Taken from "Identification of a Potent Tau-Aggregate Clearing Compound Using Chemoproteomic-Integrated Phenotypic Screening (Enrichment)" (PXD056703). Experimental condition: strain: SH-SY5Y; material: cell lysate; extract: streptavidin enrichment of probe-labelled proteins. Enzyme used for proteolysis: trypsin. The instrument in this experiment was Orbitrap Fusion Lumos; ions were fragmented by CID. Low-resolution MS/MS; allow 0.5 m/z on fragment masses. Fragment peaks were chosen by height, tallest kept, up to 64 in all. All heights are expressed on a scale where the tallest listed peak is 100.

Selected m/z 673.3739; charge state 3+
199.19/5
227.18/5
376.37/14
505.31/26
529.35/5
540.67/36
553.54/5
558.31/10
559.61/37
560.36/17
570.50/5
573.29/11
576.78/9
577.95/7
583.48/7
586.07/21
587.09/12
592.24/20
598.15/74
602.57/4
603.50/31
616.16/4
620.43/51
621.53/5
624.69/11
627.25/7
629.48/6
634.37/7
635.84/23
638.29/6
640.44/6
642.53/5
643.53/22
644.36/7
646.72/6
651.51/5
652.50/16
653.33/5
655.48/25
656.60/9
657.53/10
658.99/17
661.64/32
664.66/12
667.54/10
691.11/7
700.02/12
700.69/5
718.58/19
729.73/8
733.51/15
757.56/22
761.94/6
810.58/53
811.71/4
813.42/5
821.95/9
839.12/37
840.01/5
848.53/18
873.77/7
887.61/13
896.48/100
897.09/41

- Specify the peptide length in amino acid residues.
  14 residues.

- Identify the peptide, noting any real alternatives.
  LLDGPSTEK(+229.16)DLDEK(+229.16)
Posterior probability: 0.99

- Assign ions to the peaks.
  199.19 is a2, 227.18 is b2, 376.37 is y1, 505.31 is y2, 540.67 is y10³⁺, 559.61 is y11³⁺, 583.48 is b6, 586.07 is b9²⁺, 598.15 is y12³⁺, 603.50 is y6²⁺, 620.43 is y3, 621.53 is y3 13C, 635.84 is y13³⁺, 643.53 is b10²⁺, 658.99 is y7-H2O²⁺, 667.54 is p-H2O³⁺, 700.02 is b11²⁺, 718.58 is y8²⁺, 733.51 is y4, 757.56 is b12²⁺, 761.94 is y9²⁺, 810.58 is y10²⁺, 813.42 is b8, 821.95 is b13²⁺, 839.12 is y11²⁺, 848.53 is y5, 887.61 is y12-H2O²⁺, 896.48 is y12²⁺

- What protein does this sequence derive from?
  Transcription elongation factor A protein 1 (TCEA1, P23193), residues 76 to 89.

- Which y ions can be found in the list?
  y1, y2, y3, y4, y5, y6, y8, y9, y10, y11, y12 and y13.

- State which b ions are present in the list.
  b2, b6, b8, b9, b10, b11, b12 and b13.

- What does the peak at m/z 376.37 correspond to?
  The peak at m/z 376.37 is y1: the last residue (K), charge 1+.